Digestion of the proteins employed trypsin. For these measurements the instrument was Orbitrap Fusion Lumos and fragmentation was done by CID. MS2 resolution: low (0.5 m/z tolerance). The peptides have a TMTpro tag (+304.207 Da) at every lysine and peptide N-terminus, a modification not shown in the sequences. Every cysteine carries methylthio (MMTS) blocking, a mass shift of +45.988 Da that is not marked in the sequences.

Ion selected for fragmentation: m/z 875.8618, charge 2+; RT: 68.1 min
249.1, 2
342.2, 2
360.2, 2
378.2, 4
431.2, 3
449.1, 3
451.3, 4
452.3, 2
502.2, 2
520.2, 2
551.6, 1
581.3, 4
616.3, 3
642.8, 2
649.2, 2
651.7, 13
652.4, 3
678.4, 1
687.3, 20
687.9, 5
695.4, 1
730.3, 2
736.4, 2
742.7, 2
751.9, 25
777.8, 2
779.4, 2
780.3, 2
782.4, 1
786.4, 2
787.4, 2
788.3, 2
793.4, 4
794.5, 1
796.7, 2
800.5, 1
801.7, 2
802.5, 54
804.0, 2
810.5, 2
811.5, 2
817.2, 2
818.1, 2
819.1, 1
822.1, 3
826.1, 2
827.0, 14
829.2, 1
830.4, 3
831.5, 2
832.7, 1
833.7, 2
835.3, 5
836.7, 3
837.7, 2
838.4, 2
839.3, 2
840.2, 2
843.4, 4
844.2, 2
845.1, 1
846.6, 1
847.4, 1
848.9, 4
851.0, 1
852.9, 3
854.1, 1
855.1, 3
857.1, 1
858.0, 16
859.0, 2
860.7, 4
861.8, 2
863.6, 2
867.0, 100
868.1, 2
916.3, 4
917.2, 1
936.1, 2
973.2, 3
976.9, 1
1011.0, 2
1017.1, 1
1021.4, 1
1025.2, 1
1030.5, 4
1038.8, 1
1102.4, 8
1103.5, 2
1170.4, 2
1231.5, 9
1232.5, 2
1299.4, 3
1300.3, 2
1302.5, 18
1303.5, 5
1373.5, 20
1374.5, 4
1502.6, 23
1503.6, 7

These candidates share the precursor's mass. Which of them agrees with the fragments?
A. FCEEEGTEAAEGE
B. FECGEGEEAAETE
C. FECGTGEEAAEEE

The answer is B, FECGEGEEAAETE.

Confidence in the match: 99%
Ions assigned:
y(3)-H2O 360.2
y(3) 378.2
y(4)-H2O 431.2
y(4) 449.1
y(5) 520.2
b(2) 581.3
y(6) 649.2
b(4) 787.4
y(8) 835.3
parent-H2O++ 867.0
b(5) 916.3
b(5) 13C 917.2
b(7) 1102.4
b(7) 13C 1103.5
y(11) 1170.4
b(8) 1231.5
b(8) 13C 1232.5
y(12) 1299.4
y(12) 13C 1300.3
b(9) 1302.5
b(9) 13C 1303.5
b(10) 1373.5
b(10) 13C 1374.5
b(11) 1502.6
b(11) 13C 1503.6